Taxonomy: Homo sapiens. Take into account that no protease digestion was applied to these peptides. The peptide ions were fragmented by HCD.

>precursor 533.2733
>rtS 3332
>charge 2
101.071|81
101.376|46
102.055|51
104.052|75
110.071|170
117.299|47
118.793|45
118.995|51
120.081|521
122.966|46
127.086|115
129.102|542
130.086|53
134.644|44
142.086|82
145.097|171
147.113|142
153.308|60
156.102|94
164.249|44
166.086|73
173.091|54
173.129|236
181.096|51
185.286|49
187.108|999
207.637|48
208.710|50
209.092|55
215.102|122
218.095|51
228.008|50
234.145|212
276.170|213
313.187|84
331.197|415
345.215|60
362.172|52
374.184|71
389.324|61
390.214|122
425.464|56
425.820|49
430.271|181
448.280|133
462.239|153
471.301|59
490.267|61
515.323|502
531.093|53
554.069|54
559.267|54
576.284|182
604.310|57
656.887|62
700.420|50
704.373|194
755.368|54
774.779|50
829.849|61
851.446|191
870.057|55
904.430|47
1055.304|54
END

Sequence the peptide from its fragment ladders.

The neutral mass calculated from the precursor m/z 533.2733 and charge 2+ is 1064.532 Da.

y series, C-terminal end first, starting from the mass of water plus a proton (19.018):
y1 147.113: +128.095 = K
y2 234.145: +87.032 = S
y3 331.197: +97.052 = P
y4 462.239: +131.042 = M
y5 576.284: +114.045 = N
y6 704.373: +128.089 = K
y7 851.446: +147.073 = F
From the last y ion to the intact peptide (MH+): 214.09 = a gap that could be D + V

From the N-terminus, the b series, with one proton (1.007) as its origin:
b2 215.102: +214.095 = a gap that could be D + V
b3 362.172: +147.070 = F
b4 490.267: +128.095 = K
b5 604.310: +114.043 = N

The steps fix (214.095 Da)FKNMPSK, where a mass stands for residues that they leave open.

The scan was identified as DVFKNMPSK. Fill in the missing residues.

DV accounts for the 214.095 gap (calc. 214.095).
Whole peptide: calculated 1064.532 Da, measured 1064.532.

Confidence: 0.99
Explained peaks:
104.052,imm. M
120.081,imm. F
129.102,y1-H2O
130.086,y1-NH3
147.113,y1
187.108,a2
215.102,b2
234.145,y2
276.170,internal-FK
313.187,y3-H2O
331.197,y3
362.172,b3
374.184,internal-KNM
390.214,internal-FKN
462.239,y4
490.267,b4
576.284,y5
604.310,b5
704.373,y6
851.446,y7